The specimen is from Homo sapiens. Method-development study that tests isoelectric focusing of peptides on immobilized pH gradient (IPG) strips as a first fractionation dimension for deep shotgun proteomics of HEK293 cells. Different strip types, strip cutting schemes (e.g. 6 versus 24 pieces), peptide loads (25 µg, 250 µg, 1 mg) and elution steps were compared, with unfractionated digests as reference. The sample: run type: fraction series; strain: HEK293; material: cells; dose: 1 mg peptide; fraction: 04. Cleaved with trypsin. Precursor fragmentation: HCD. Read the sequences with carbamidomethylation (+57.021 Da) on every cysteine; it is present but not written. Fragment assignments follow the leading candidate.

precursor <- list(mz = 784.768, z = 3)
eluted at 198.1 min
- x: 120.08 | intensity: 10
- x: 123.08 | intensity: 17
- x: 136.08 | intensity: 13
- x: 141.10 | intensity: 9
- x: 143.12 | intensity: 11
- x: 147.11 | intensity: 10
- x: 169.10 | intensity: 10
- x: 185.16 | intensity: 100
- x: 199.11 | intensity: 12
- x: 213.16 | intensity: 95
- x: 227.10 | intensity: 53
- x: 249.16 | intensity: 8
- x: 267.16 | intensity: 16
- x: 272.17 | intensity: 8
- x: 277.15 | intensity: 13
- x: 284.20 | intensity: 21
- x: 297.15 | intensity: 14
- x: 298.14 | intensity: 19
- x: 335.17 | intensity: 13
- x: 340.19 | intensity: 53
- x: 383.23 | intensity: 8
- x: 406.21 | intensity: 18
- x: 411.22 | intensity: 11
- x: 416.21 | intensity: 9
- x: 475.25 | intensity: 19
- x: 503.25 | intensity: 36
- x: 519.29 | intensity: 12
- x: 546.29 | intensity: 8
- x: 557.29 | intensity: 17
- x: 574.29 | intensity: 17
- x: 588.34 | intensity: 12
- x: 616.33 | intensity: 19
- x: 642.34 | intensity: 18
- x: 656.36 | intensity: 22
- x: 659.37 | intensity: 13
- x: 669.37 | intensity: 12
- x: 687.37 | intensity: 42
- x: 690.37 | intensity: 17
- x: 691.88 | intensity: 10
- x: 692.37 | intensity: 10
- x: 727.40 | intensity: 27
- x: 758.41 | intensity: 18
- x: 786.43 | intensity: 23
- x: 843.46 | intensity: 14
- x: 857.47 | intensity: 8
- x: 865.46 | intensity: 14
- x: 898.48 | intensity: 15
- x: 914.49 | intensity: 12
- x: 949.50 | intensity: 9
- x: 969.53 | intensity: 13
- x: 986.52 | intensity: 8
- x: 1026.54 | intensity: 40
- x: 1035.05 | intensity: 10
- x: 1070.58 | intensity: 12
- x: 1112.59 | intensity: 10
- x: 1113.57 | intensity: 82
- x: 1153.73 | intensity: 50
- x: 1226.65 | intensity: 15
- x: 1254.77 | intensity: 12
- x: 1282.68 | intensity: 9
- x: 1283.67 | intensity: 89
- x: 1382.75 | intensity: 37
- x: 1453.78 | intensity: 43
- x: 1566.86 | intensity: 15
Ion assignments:
147.11: y1 +K
335.17: y3 +GM
406.21: y4 +A
519.29: y5 +L
656.36: y6 +H
898.48: y8 +IQ[Deamidated]
1026.54: y10 +GA
1113.57: y11 +S
557.29: y11(2+)
1226.65: y12 +I
1283.67: y13 +G
642.34: y13(2+)
1382.75: y14 +V
691.88: y14(2+)
1453.78: y15 +A
727.40: y15(2+)
1566.86: y16 +I
865.46: y17(2+) +Y
986.52: y19(2+) +EL
1035.05: y20(2+) +P
690.37: y20(3+)
1070.58: y21(2+) +A
213.16: b2 +IV
284.20: b3 +A
786.43: b7
185.16: a2
141.10: int(AP-28)
169.10: int(AP)
199.11: int(PE-28)
227.10: int(PE)
249.16: int(LY-28)
277.15: int(LY)
298.14: int(APE)
340.19: int(PEL)
411.22: int(APEL)
503.25: int(PELY)
616.33: int(PELYI)
687.37: int(PELYIA)
136.08: imm. Y
692.37: y14(2+) isotope
Rank 1: IVAPELYIAVGISGAIQ[Deamidated]HLAGMK
Conf.: 99%
Formula: C108H178N26O30S | Calculated monoisotopic mass: 2351.2923 Da | Bonds covered: 17 of 22 | Protein match: Electron transfer flavoprotein subunit alpha, mitochondrial (ETFA, P13804) | Residues: 269-291 | Observed mass: 2351.282 Da | Order taken from the database: I1-V2, E5-L6, G14-A15, I16-Q17, G21-M22